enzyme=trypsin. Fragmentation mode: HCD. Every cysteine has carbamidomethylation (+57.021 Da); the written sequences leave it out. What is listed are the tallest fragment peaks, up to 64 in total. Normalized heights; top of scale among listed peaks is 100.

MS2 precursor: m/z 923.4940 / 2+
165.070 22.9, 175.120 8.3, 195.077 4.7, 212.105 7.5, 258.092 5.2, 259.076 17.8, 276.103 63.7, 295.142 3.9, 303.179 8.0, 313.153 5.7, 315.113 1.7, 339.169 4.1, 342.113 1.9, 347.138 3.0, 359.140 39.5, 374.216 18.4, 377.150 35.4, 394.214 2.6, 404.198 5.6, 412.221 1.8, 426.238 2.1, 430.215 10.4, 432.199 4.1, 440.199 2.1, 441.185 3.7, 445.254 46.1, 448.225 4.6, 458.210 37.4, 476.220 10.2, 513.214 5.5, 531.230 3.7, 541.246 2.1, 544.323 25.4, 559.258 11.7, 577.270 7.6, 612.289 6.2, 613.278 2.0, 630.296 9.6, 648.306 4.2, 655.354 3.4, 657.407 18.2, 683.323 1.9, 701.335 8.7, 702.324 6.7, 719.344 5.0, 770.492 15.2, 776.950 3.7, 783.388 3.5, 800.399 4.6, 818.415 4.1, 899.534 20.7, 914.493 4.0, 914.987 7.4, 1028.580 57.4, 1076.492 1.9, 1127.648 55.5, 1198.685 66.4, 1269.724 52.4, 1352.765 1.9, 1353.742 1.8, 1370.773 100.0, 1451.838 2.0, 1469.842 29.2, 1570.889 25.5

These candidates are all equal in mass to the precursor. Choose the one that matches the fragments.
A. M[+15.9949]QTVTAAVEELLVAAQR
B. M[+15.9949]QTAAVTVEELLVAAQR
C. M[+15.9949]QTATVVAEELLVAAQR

A

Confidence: near certain
Identified fragments: 1370.773 -> y13, 1198.685 -> y11, 276.103 -> b2, 1028.580 -> y9, 1127.648 -> y10, 1269.724 -> y12, 445.254 -> y4, 359.140 -> b3-H2O, 458.210 -> b4-H2O, 377.150 -> b3, 1469.842 -> y14, 1570.889 -> y15, 544.323 -> y5, 899.534 -> y8, 374.216 -> y3, 657.407 -> y6, 259.076 -> b2-NH3, 770.492 -> y7, 559.258 -> b5-H2O, 476.220 -> b4, 630.296 -> b6-H2O, 701.335 -> b7-H2O, 175.120 -> y1, 303.179 -> y2, 577.270 -> b5, 212.105 -> b2-CH4SO, 914.987 -> precursor-NH3++, 702.324 -> b7-NH3, 313.153 -> b3-CH4SO, 258.092 -> b2-H2O, 719.344 -> b7, 800.399 -> b8-H2O, 448.225 -> a4, 648.306 -> b6, 818.415 -> b8, 914.493 -> precursor-H2O++, 776.950 -> y15-H2O++, 1451.838 -> y14-H2O, 1076.492 -> b10, 1352.765 -> y13-H2O, 1353.742 -> y13-NH3, 412.221 -> b4-CH4SO